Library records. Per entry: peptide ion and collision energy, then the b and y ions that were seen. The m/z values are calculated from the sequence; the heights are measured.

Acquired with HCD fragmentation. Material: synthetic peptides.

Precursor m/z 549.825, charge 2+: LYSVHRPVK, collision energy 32
147.113 110 y1
246.181 20 y2
277.155 340 b2
318.701 150 y5^2
343.234 150 y3
364.187 210 b3
368.235 100 y6^2
411.751 589 y7^2
427.238 10 b7^2
476.772 80 b8^2
493.283 539 y8^2
499.335 240 y4
600.314 30 b5
636.394 589 y5
735.462 210 y6
756.415 100 b6
822.494 999 y7
952.536 40 b8
985.558 110 y8

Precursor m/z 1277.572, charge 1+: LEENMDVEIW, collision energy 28
243.134 170 b2
617.260 549 b5
732.287 789 b6
831.355 889 b7
960.398 999 b8
1073.482 440 b9

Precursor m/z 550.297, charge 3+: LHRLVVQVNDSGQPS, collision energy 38
106.050 20 y1
203.103 999 y2
251.150 60 b2
310.206 40 b5^2
359.740 50 b6^2
407.251 60 b3
423.769 260 b7^2
473.303 80 b8^2
520.335 50 b4
530.325 30 b9^2
587.838 60 b10^2
619.404 140 b5
718.472 180 b6
846.531 190 b7
945.599 70 b8
1059.642 30 b9
1174.669 40 b10
1318.723 40 b12

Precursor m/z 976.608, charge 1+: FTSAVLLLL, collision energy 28
245.186 170 y2
249.123 80 b2
336.155 40 b3
358.270 40 y3
407.193 300 b4
471.354 50 y4
506.261 490 b5
619.345 999 b6
732.429 849 b7
845.513 280 b8

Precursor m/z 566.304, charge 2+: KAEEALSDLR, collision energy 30
175.119 70 y1
200.139 80 b2
288.203 999 y2
329.182 60 b3
403.230 20 y3
458.225 40 b4
490.262 90 y4
529.262 50 b5
603.346 120 y5
642.346 60 b6
674.383 190 y6
729.378 20 b7
803.426 190 y7
844.405 430 b8
932.468 380 y8
957.489 10 b9
1003.505 500 y9

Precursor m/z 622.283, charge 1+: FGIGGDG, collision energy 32
191.066 749 y2
205.097 729 b2
248.088 240 y3
305.109 999 y4
318.181 340 b3
375.203 330 b4
418.193 579 y5
432.224 100 b5
475.215 250 y6
547.251 260 b6

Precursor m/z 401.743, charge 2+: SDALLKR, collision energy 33
175.119 999 y1
203.066 769 b2
265.195 100 y4^2
274.103 430 b3
300.713 240 y5^2
303.214 350 y2
358.227 140 y6^2
387.187 30 b4
416.298 999 y3
529.382 619 y4
600.419 829 y5
715.446 190 y6

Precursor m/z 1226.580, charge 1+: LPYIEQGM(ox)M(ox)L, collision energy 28
211.144 130 b2
279.137 260 y2
374.207 589 b3
426.173 200 y3
483.194 210 y4
487.292 270 b4
611.253 529 y5
616.334 500 b5
740.295 350 y6
744.393 999 b6
801.414 360 b7
853.379 260 y7
948.450 460 b8
1016.443 90 y8
1095.485 280 b9
1113.495 370 y9

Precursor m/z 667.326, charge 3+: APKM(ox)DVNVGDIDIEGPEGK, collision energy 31
147.113 30 y1
169.097 60 b2
204.134 190 y2
297.192 20 b3
329.665 10 b6^2
365.193 50 y7^2
386.687 120 b7^2
430.230 250 y4
436.221 90 b8^2
444.228 20 b4
464.731 50 b9^2
487.251 809 y5
522.245 400 b10^2
559.254 70 b5
578.787 20 b11^2
616.294 569 y6
636.300 180 b12^2
658.323 170 b6
729.378 410 y7
772.366 340 b7
844.405 999 y8
871.434 120 b8
928.456 40 b9
957.489 210 y9
1043.483 230 b10
1072.516 180 y10
1129.537 450 y11
1156.567 10 b11
1228.606 30 y12
1271.594 60 b12

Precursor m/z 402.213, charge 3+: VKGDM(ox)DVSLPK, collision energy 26
147.113 80 y1
200.613 20 b4^2
222.644 20 y4^2
228.171 50 b2
244.166 999 y2
272.179 20 y5^2
274.131 40 b5^2
331.644 180 b6^2
357.250 80 y3
400.219 70 b4
444.282 769 y4
543.350 90 y5
547.254 50 b5
553.282 150 y10^2
658.377 80 y6
662.281 579 b6
761.350 20 b7
848.382 20 b8

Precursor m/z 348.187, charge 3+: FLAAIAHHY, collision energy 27
182.081 190 y1
228.603 30 y3^2
261.160 200 b2
264.122 60 y4^2
319.140 809 y2
320.664 490 y5^2
332.197 150 b3
356.182 519 y6^2
391.701 729 y7^2
403.234 90 b4
448.243 190 y8^2
456.199 380 y3
527.236 999 y4
640.320 709 y5
711.357 669 y6
782.394 300 y7